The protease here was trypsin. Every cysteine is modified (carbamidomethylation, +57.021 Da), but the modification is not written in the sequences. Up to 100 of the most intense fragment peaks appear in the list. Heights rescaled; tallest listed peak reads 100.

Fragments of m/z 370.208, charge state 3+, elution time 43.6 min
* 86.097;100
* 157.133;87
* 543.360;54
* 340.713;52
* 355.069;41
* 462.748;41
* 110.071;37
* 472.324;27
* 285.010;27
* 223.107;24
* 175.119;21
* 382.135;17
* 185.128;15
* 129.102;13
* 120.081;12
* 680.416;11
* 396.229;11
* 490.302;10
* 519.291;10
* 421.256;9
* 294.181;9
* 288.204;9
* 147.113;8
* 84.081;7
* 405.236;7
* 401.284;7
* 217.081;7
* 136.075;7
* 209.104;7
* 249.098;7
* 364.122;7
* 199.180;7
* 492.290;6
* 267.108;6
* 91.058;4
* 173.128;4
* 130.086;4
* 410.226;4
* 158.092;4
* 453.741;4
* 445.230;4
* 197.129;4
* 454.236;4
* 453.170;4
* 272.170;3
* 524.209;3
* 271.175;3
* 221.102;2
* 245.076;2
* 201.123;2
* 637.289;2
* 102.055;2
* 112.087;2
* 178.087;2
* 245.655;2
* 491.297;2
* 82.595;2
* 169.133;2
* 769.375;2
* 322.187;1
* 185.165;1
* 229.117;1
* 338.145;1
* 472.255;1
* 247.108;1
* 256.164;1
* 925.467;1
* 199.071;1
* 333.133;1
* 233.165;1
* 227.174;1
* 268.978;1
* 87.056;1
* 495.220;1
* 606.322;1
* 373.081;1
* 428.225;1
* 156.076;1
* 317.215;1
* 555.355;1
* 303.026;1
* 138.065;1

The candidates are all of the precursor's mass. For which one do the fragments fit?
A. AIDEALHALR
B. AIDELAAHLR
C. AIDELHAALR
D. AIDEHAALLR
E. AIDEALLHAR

Best fit: D

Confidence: 99%
Annotation: y1 at 175.119 | y2 at 288.204 | y3 at 401.284 | y4 at 472.324 | y5 at 543.360 | y6 at 680.416 | y6++ at 340.713 | y7++ at 405.236 | y8++ at 462.748 | y9++ at 519.291 | b2 at 185.128 | b6 at 637.289 | y1-NH3 at 158.092 | y2-NH3 at 271.175 | y7-H2O++ at 396.229 | y8-H2O++ at 453.741 | y8-NH3++ at 454.236 | a2 at 157.133 | int(LL-CO) at 199.180 | int(ID-CO) at 201.123 | int(HA) at 209.104 | int(DE-CO) at 217.081 | int(LL) at 227.174 | int(ID) at 229.117 | int(DE) at 245.076 | int(EH-H2O) at 249.098 | int(AAL) at 256.164 | int(EH) at 267.108 | int(EHA) at 338.145 | int(DEH-H2O) at 364.122 | int(DEH) at 382.135 | int(DEHA) at 453.170 | int(IDEH) at 495.220 | imm. L/I at 86.097 | imm. E at 102.055 | imm. H at 110.071 | imm. R-NH3 at 112.087